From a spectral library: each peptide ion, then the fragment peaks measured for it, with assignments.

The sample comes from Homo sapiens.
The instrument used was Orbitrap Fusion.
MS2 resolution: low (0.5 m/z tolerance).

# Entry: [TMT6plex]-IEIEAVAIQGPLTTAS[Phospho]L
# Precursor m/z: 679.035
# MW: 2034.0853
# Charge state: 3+
MZ & Int. & assignment \\
157.0 & 11 &  \\
173.0 & 7 &  \\
183.1 & 15 &  \\
185.1 & 13 &  \\
186.0 & 6 &  \\
201.1 & 43 & y2-H3PO4 \\
202.0 & 6 &  \\
211.1 & 7 &  \\
230.1 & 6 &  \\
242.1 & 11 &  \\
266.1 & 8 &  \\
268.1 & 8 &  \\
272.1 & 17 & y3-H3PO4 \\
294.1 & 10 &  \\
299.1 & 6 & y2 \\
312.1 & 7 &  \\
343.1 & 8 & b1 \\
351.1 & 16 &  \\
357.9 & 8 &  \\
369.1 & 9 &  \\
370.1 & 7 &  \\
373.1 & 15 & y4-H3PO4 \\
379.1 & 6 &  \\
388.2 & 10 &  \\
393.3 & 42 & b5++ \\
396.0 & 6 &  \\
426.2 & 6 &  \\
428.9 & 6 &  \\
434.2 & 9 &  \\
442.9 & 33 & b6++ \\
452.1 & 8 &  \\
462.2 & 8 &  \\
472.2 & 15 & b2 \\
474.2 & 16 & y5-H3PO4 \\
478.5 & 15 &  \\
534.8 & 7 & b8++ \\
538.3 & 6 &  \\
563.2 & 9 &  \\
585.3 & 19 & b3 \\
586.3 & 6 & b3 iso1 \\
627.9 & 10 &  \\
651.2 & 8 &  \\
670.4 & 6 &  \\
684.3 & 8 & y7-H3PO4 \\
685.4 & 13 &  \\
714.3 & 48 & b4 \\
715.3 & 30 &  \\
741.3 & 18 & y8-H3PO4 \\
742.3 & 13 &  \\
785.4 & 100 & b5 \\
786.4 & 69 &  \\
787.4 & 6 &  \\
851.4 & 7 &  \\
852.4 & 11 &  \\
869.5 & 9 &  \\
884.4 & 44 & b6 \\
885.4 & 32 & b6 iso1 \\
955.5 & 72 & b7 \\
956.5 & 56 &  \\
1068.5 & 11 & b8 \\
1069.5 & 11 &  \\
1196.6 & 6 & b9 \\
1197.7 & 10 &  \\
1254.6 & 6 &  \\
Match probability: 0.95